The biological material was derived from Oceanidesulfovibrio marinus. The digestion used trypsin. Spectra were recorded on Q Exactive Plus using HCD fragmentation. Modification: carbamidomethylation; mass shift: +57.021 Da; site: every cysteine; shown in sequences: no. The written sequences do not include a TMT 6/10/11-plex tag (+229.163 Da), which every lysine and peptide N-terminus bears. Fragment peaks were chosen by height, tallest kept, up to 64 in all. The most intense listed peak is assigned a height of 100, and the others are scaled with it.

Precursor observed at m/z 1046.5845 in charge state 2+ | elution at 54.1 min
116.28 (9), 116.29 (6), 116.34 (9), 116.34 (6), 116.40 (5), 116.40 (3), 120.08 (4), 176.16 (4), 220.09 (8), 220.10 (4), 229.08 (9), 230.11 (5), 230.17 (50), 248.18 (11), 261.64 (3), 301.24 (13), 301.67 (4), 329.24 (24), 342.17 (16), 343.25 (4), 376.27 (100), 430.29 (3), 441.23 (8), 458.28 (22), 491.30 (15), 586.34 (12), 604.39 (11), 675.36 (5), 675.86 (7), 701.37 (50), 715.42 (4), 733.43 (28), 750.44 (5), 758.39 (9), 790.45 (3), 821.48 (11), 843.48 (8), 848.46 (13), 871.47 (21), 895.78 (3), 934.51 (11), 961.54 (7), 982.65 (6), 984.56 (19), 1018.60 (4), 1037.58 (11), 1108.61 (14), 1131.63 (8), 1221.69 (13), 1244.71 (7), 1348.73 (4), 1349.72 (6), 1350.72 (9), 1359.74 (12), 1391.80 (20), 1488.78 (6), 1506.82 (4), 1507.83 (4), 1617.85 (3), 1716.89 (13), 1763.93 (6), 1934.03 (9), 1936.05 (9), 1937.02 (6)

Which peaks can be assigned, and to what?
y1 +K 376.27, y2 +D 491.30, y3 +I 604.39, y4 +E 733.43, y5 +D 848.46, y6 +I 961.54, y7 +F 1108.61, y8 +I 1221.69, y10 +GI 1391.80, y11 +D 1506.82, y13 +EQ 1763.93, b1 +V 329.24, b2 +E 458.28, b3 +Q 586.34, b4 +D 701.37, b5 +G 758.39, b6 +I 871.47, b7 +I 984.56, b8 +F 1131.63, b9 +I 1244.71, b10 +D 1359.74, b11 +E 1488.78, b13 +ID 1716.89, y4-H2O 715.42, y12-NH3 1617.85, a1 301.24, a2 430.29, a6 843.48, parent-H2O++ 1037.58, immonium F 120.08, cleaved tag 230.17, y11 13C 1507.83

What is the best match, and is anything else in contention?
VEQDGIIFIDEIDK (0.99)